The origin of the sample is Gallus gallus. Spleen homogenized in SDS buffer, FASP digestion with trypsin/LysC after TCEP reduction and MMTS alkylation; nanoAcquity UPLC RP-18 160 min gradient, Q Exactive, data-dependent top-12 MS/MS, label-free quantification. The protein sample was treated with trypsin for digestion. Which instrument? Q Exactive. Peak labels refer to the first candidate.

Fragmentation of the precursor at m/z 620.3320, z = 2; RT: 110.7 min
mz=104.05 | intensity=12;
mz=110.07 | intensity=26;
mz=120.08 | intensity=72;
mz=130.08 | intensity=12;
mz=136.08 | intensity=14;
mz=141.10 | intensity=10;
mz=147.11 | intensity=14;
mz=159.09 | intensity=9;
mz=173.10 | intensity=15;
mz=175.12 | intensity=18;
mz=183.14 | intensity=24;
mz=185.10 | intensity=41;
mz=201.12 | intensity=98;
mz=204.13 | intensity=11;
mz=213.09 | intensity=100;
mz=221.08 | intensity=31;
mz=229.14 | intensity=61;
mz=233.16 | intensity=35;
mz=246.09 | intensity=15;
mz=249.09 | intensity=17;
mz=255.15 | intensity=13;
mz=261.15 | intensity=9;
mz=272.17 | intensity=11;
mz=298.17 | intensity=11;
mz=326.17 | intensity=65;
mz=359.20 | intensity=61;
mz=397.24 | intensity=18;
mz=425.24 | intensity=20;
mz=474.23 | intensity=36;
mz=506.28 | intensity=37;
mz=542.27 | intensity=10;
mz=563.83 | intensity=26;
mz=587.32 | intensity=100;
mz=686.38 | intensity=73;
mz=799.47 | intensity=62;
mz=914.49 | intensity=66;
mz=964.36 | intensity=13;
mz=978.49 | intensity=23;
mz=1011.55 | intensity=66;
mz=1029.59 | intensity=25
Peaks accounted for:
587.32	y5
201.12	a2
686.38	y6
914.49	y8
1011.55	y9
326.17	b3
799.47	y7
359.20	y3
506.28	y9²⁺
474.23	y4
175.12	y1
255.15	y2-NH3
272.17	y2
298.17	a3
Call: DLPDLVLDSPR (prob. 0.99)
Calculated mass: 1238.6507 Da | Explained intensity: 52% | Bonds covered: 9 of 10 | Organism: Gallus gallus | Neutral mass: 1238.649 Da | Order not shown by the fragments: D1-L2